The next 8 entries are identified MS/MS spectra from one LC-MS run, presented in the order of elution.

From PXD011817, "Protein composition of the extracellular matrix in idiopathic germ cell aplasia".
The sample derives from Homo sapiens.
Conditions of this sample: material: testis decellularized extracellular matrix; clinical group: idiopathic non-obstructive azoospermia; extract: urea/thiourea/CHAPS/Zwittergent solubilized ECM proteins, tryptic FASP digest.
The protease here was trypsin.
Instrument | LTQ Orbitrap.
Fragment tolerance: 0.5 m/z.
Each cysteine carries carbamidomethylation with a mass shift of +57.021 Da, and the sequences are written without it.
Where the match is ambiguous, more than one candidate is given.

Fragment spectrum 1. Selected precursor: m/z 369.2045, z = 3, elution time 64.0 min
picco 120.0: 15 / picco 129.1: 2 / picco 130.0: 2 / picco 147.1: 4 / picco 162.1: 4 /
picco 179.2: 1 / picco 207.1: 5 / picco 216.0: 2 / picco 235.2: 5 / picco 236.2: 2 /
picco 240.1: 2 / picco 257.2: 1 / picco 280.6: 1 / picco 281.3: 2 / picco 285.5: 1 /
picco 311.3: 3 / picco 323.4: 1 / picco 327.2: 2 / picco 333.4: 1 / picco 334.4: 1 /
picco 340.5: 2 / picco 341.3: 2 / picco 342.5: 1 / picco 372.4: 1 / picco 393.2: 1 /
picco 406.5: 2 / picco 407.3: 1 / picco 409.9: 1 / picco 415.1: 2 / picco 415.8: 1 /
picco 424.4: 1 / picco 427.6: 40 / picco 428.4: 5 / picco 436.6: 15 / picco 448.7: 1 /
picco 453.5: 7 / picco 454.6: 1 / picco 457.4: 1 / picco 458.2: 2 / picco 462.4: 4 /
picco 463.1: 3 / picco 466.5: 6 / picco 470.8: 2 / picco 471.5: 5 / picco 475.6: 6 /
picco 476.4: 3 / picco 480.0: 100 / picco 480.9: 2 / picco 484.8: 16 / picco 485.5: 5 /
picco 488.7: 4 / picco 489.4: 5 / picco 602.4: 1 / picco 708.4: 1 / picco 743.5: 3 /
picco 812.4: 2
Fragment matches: 120.0 [F immonium], 129.1 [y1-18], 147.1 [y1], 207.1 [a2], 235.2 [b2], 427.6 [y8-18^2], 436.6 [y8^2], 480.0 [y9^2], 743.5 [y7]
Matches: {"FSQGSKNPIK": "90%"}
Mass error: -1.0 ppm
Matched intensity: 61%
Bonds covered: 4 of 9
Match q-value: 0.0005
Organism: Homo sapiens
Precursor neutral mass: 1104.592 Da

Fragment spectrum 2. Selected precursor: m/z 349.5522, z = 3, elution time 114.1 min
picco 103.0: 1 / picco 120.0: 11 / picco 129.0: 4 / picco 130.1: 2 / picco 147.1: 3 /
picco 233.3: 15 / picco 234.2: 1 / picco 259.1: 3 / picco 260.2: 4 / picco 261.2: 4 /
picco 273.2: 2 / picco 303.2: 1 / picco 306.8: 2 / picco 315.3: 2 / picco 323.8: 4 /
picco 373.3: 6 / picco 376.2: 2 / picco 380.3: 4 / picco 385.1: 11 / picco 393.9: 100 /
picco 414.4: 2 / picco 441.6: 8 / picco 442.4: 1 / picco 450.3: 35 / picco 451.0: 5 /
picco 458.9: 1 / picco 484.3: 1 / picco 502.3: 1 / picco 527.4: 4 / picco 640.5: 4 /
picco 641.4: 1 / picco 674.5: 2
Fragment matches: 120.0 [F immonium], 129.0 [y1-18], 147.1 [y1], 233.3 [a2], 260.2 [y2], 261.2 [b2], 373.3 [y3], 393.9 [y6^2], 450.3 [y7^2], 451.0 [b7^2], 502.3 [y4], 527.4 [b4-18]
Matches: {"FIRQEIIK": "99%"}
Mass error: +6.1 ppm
Matched intensity: 78%
Bonds covered: 6 of 7
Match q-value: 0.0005
Organism: Homo sapiens
Precursor neutral mass: 1045.635 Da

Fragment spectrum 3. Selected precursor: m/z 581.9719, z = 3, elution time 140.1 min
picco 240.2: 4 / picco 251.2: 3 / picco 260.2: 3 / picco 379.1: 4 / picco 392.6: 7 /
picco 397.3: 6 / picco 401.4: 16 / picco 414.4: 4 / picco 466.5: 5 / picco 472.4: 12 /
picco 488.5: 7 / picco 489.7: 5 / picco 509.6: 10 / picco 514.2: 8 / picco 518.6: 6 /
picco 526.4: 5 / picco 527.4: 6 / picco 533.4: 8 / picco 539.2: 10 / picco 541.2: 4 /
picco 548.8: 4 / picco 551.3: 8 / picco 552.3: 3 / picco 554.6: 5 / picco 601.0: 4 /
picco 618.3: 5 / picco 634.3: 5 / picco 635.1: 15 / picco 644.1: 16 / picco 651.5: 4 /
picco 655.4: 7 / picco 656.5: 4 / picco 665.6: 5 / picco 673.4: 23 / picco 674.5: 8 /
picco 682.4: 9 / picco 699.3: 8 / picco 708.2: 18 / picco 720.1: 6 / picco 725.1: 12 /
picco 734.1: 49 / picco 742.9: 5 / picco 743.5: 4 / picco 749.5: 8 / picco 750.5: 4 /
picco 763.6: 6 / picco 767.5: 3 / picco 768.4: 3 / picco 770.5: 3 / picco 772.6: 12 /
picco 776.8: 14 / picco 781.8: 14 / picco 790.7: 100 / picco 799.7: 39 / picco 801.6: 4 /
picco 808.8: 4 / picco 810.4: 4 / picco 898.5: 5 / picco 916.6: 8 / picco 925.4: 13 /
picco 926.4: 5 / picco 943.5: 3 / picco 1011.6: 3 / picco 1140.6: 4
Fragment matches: 260.2 [y2], 397.3 [y3], 401.4 [y6^2], 472.4 [b8^2 or y11^3], 526.4 [y4], 539.2 [y13^3], 635.1 [y10-18^2], 644.1 [y10^2], 655.4 [y5-18], 673.4 [y5], 682.4 [b6-18], 708.2 [y11^2], 734.1 [b12-18^2], 742.9 [b12^2], 772.6 [y12^2], 790.7 [b13-18^2], 799.7 [b13^2], 801.6 [y6], 810.4 [b7-18], 916.6 [y7], 925.4 [b8-18], 926.4 [b8-18 M+1], 943.5 [b8]
Matches: {"EAEKELQDKFEHLK": "99%"}
Mass error: +5.7 ppm
Matched intensity: 62%
Bonds covered: 11 of 13
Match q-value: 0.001
Organism: Homo sapiens
Precursor neutral mass: 1742.894 Da

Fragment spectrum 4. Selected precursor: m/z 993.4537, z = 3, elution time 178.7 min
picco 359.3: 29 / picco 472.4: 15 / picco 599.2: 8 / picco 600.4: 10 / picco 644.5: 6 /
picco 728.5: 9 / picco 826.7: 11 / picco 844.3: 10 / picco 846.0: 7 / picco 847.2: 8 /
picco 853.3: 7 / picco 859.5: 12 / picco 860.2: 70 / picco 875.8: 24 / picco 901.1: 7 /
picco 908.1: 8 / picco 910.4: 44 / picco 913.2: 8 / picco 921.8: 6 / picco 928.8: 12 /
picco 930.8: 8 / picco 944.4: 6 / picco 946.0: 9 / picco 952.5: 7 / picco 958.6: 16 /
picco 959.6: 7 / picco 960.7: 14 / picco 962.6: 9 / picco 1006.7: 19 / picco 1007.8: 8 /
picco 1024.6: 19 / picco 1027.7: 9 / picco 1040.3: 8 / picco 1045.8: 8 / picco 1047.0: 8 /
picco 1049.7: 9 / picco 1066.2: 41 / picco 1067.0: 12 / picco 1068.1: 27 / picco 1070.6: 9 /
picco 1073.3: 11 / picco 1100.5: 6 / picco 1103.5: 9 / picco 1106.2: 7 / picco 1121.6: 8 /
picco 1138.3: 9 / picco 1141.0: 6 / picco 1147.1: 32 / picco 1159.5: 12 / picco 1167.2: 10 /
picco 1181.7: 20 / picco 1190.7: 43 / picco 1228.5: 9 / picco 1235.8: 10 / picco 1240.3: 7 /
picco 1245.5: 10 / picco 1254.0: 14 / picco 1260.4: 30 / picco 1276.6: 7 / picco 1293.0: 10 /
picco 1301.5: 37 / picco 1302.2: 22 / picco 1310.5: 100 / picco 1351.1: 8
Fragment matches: 359.3 [y3], 472.4 [y4], 600.4 [y5], 728.5 [y6], 859.5 [y7], 860.2 [y14^2], 910.4 [y15^2], 958.6 [y16-18^2], 1006.7 [y8], 1007.8 [y8 M+1], 1024.6 [y17^2], 1068.1 [y18^2], 1103.5 [y19^2], 1121.6 [y9], 1138.3 [y20-18^2], 1147.1 [y20^2], 1159.5 [b11], 1190.7 [y21^2], 1240.3 [y22^2], 1254.0 [b22^2], 1260.4 [b12], 1301.5 [b23-18^2], 1310.5 [b23^2]
Matches: {"NQQEVSSASNNTPEEQNDFMQQLPSR": "99%"}
Mass error: +9.6 ppm
Matched intensity: 58%
Bonds covered: 15 of 25
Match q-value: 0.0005
Organism: Homo sapiens
Precursor neutral mass: 2977.339 Da

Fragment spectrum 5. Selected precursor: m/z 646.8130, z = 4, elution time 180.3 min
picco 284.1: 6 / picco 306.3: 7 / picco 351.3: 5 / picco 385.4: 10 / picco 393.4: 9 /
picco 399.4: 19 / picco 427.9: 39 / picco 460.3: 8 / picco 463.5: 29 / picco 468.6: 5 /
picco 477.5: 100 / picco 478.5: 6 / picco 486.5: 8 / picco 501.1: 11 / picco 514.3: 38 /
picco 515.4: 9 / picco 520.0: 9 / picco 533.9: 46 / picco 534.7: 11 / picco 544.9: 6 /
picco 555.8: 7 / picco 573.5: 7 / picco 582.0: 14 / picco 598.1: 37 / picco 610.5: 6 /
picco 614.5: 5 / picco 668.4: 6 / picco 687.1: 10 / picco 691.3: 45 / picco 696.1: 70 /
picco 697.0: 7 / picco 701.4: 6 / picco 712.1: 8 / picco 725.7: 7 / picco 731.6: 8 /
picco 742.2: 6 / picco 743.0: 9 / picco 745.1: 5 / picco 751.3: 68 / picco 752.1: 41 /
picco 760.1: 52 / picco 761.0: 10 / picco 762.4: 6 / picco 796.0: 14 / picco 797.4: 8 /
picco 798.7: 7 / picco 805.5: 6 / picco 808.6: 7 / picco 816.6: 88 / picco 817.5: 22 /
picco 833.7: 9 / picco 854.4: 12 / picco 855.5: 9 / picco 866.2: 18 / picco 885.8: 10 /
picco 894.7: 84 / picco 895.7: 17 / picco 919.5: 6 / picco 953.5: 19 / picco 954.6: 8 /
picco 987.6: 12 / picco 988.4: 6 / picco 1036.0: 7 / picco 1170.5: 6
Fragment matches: 306.3 [b5^2], 351.3 [b3], 393.4 [y3], 399.4 [b6^2], 427.9 [b7^2], 460.3 [y7^2], 477.5 [b8^2], 514.3 [b4], 515.4 [b4 M+1], 533.9 [b9^2], 582.0 [y9^2], 598.1 [b10^2], 668.4 [y5], 687.1 [y11-18^2 or b17-18^3], 691.3 [y17^3], 696.1 [y11^2], 712.1 [b12^2], 731.6 [b18^3], 760.1 [y12^2], 797.4 [b6], 805.5 [y6], 816.6 [y13^2], 833.7 [b14^2], 854.4 [b7], 866.2 [y14^2], 894.7 [y15^2], 919.5 [y7], 953.5 [b8], 954.6 [b8 M+1], 987.6 [y16^2], 1036.0 [y17^2]
Matches: {"GRHYPWGVLQVENENHCDFVK": "99%"}
Mass error: +5.9 ppm
Matched intensity: 67%
Bonds covered: 13 of 20
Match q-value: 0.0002
Organism: Homo sapiens
Precursor neutral mass: 2583.223 Da

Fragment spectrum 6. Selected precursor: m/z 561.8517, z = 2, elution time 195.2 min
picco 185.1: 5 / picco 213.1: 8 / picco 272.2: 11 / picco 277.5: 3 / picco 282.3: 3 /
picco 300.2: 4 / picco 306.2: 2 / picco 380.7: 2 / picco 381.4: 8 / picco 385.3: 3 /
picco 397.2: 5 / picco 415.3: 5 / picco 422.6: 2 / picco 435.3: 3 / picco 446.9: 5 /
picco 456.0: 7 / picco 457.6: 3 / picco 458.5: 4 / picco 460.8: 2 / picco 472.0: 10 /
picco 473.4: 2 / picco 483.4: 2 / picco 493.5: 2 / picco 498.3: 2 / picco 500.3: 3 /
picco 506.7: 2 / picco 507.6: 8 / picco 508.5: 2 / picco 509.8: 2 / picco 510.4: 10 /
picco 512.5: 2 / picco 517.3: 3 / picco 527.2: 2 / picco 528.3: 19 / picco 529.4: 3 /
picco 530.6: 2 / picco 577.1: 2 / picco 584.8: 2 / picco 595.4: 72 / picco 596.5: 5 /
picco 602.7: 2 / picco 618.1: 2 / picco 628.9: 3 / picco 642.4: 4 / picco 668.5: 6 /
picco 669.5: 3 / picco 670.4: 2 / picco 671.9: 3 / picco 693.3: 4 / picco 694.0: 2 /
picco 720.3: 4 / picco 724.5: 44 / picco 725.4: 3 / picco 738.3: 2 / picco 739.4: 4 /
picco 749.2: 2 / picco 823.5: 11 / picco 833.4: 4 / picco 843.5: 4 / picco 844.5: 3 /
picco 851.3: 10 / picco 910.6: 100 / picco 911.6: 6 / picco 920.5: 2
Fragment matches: 185.1 [a2], 213.1 [b2], 272.2 [y2 or a3], 282.3 [b3-18], 300.2 [b3], 381.4 [b4-18], 385.3 [y3], 498.3 [y4], 500.3 [a5], 510.4 [b5-18], 528.3 [b5], 529.4 [b5 M+1], 595.4 [y5], 596.5 [y5 M+1], 724.5 [y6], 725.4 [y6 M+1], 823.5 [y7], 910.6 [y8], 911.6 [y8 M+1]
Matches: {"VISVEPLLPR": "99%"}
Mass error: +7.1 ppm
Matched intensity: 67%
Bonds covered: 6 of 9
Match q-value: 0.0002
Organism: Homo sapiens
Precursor neutral mass: 1121.689 Da

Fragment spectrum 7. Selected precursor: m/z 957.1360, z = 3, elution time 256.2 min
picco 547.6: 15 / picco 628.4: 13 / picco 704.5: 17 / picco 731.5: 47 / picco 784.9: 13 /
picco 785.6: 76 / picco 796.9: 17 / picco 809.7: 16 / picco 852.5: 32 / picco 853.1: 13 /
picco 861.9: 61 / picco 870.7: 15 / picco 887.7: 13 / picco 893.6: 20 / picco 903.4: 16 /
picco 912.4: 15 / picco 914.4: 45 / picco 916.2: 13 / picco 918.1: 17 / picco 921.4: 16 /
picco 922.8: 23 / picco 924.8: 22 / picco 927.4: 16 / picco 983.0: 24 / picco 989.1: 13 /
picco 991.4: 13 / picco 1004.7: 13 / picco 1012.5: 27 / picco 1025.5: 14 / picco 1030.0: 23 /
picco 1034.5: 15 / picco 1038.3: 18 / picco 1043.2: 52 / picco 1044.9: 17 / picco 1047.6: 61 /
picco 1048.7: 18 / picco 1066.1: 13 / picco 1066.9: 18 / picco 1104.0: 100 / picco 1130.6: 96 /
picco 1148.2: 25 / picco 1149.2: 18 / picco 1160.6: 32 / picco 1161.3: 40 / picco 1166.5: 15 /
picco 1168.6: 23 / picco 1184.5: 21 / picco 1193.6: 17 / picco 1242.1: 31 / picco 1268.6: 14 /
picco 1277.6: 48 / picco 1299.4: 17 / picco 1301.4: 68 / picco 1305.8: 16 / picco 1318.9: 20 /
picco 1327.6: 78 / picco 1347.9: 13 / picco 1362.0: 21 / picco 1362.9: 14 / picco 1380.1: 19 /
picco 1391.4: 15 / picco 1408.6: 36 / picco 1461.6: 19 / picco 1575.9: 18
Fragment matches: 731.5 [y12^2], 785.6 [y6], 796.9 [b14^2], 852.5 [y14^2], 870.7 [b15^2], 903.4 [y15^2], 914.4 [y7], 983.0 [y16^2], 1025.5 [y8-18], 1043.2 [b18^2 or y8], 1047.6 [y17^2], 1104.0 [y18^2], 1130.6 [y9], 1160.6 [y19^2], 1166.5 [b10], 1184.5 [b20^2], 1242.1 [y20^2], 1277.6 [y10], 1299.4 [y21^2], 1305.8 [b22^2], 1327.6 [y22^2], 1362.0 [b23^2], 1408.6 [b12], 1461.6 [y12]
Matches: {"SQGNYLLECTKNPSFSEEPWLEIK": "99%"}
Mass error: +7.7 ppm
Matched intensity: 54%
Bonds covered: 17 of 23
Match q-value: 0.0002
Organism: Homo sapiens
Precursor neutral mass: 2868.386 Da

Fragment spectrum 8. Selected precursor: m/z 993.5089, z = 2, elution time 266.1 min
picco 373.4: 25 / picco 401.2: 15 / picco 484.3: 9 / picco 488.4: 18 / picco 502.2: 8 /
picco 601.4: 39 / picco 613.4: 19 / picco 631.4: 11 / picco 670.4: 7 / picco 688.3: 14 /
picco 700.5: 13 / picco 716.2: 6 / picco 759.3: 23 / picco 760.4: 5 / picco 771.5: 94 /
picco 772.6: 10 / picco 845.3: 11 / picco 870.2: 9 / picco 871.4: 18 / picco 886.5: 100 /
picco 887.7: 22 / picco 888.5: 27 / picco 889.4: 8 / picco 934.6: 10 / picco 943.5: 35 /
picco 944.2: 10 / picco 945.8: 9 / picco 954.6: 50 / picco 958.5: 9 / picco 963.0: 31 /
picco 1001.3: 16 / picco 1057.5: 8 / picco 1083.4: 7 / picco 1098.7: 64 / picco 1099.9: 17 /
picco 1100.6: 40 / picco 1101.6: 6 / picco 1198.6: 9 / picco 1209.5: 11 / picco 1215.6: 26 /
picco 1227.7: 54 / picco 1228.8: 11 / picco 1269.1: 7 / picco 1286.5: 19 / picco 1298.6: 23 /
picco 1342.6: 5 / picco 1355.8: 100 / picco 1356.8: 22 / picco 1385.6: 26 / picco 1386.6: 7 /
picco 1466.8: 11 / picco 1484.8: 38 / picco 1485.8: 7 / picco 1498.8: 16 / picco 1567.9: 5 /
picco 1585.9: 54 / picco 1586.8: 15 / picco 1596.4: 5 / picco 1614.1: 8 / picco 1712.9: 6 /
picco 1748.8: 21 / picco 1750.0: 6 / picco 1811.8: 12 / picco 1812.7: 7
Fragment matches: 401.2 [y3], 484.3 [b4-18], 488.4 [y4], 502.2 [b4], 613.4 [b5-18], 631.4 [b5], 700.5 [b11^2], 958.5 [y8], 1355.8 [y11], 1356.8 [y11 M+1], 1466.8 [y12-18], 1484.8 [y12], 1485.8 [y12 M+1], 1498.8 [b12], 1567.9 [b13-18], 1585.9 [b13], 1586.8 [b13 M+1], 1811.8 [b15], 1812.7 [b15 M+1]
Matches: {"CRGKEHM[+15.9949]IQNEVSILR": "98%"}
Mass error: +4.9 ppm
Matched intensity: 29%
Bonds covered: 7 of 15
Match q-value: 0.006
Organism: Homo sapiens
Precursor neutral mass: 1985.003 Da